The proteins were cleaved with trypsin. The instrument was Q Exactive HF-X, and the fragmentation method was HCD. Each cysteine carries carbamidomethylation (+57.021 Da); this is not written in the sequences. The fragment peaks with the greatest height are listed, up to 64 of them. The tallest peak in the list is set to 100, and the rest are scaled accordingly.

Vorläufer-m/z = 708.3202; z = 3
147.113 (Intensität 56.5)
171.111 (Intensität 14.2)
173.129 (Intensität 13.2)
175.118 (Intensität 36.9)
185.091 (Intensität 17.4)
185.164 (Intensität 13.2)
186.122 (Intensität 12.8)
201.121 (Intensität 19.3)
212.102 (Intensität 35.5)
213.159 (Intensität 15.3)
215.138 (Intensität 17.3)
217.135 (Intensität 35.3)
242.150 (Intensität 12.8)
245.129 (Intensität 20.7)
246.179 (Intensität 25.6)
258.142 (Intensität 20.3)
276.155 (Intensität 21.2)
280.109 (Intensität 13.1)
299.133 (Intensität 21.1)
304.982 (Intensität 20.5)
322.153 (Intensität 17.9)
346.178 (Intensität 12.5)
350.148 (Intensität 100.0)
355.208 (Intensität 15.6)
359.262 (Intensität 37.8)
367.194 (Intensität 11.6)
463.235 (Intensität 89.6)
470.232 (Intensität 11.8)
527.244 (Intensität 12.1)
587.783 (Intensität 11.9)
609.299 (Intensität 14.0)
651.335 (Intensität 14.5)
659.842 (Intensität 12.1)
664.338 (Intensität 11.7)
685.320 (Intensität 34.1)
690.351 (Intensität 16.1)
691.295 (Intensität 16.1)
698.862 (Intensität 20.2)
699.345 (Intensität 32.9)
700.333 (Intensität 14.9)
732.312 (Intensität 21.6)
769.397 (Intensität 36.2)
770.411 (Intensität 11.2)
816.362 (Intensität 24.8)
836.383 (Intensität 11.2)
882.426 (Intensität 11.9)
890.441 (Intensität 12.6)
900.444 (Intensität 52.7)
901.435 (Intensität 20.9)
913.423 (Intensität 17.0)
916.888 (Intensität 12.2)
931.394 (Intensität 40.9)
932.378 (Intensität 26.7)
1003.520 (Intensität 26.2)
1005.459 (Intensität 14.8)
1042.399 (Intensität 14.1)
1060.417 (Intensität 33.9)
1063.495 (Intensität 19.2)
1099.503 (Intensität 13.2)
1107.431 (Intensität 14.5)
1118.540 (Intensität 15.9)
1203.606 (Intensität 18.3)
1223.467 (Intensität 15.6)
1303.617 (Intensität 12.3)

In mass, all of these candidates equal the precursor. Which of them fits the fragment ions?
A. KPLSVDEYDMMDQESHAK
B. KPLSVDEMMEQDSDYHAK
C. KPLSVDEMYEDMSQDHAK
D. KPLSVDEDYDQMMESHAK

Pick C, KPLSVDEMYEDMSQDHAK. Totals of matched b and y ions: 4 for A, 4 for B, 10 for C and 3 for D.

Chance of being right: 99%
What each peak is: 147.113 y(1), 355.208 y(3), 470.232 y(4), 685.320 y(6), 816.362 y(7), 931.394 y(8), 1060.417 y(9), 769.397 b(7), 900.444 b(8), 1063.495 b(9), 201.121 y(2)-NH3, 1042.399 y(9)-H2O, 882.426 b(8)-H2O, 587.783 b(10)-H2O^2